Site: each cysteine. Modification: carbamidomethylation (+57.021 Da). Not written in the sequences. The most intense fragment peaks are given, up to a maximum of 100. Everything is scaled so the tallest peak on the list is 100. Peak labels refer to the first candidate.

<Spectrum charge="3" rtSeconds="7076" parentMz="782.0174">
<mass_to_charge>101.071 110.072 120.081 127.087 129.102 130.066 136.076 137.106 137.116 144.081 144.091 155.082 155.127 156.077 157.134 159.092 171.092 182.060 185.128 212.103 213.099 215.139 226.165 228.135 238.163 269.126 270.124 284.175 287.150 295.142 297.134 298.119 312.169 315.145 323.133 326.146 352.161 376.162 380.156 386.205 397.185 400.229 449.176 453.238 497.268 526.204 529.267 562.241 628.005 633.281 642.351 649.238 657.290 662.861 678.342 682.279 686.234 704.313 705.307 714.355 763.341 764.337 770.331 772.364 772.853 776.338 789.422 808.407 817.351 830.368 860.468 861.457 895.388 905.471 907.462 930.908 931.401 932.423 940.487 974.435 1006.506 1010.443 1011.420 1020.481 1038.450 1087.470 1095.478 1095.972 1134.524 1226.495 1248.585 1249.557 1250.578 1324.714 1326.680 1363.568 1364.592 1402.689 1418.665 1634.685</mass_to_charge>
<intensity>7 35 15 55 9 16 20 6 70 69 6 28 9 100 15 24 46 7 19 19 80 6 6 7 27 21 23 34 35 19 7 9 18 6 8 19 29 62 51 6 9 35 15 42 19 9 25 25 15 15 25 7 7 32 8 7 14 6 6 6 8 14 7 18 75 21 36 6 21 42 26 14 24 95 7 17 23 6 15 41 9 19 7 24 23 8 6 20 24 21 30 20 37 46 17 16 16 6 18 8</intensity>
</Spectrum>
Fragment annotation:
101.071	Imm-Q
110.072	Imm-H
120.081	Imm-F
127.087	a2
136.076	Imm-Y
155.082	b2
156.077	y1
159.092	Imm-W
213.099	y2
228.135	internal AGV
269.126	b3
326.146	b4
376.162	y3
380.156	b5-17
397.185	b5
562.241	y4
633.281	y5
682.279	y11(2+)
704.313	y6
776.338	precursor-17(3+)
817.351	y14(2+)
895.388	y16(2+)
930.908	y17(2+)
974.435	y18(2+)
1011.420	y8
1038.450	y20(2+)
1095.478	y21(2+)
1226.495	y10
1363.568	y11
Call: GPNGASAGVAAQHSQCFAAWYGH
Confidence: confident
Chemical formula: C102H142N32O31S
Calculated monoisotopic mass: 2343.0239 Da
Error: +2.7 ppm
Explained intensity: 35%
Bond coverage: 16 of 22
Measured neutral mass: 2343.030 Da
Residues the ladder does not order: G1-P2, G8-V9, A10-Q12, S14-Q15, C16-F17

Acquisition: The analysed material came from Homo sapiens. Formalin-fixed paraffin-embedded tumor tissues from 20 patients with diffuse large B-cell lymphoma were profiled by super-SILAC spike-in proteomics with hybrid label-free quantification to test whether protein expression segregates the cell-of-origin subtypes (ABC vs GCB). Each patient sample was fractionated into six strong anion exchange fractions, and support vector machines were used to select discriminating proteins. The sample: material: formalin-fixed paraffin-embedded tumor tissue; clinical group: diffuse large B-cell lymphoma; mixed: patient tumor and super-SILAC cell line standard; extract: tryptic peptides, strong anion exchange fractionation. MS2 fragmentation method: HCD.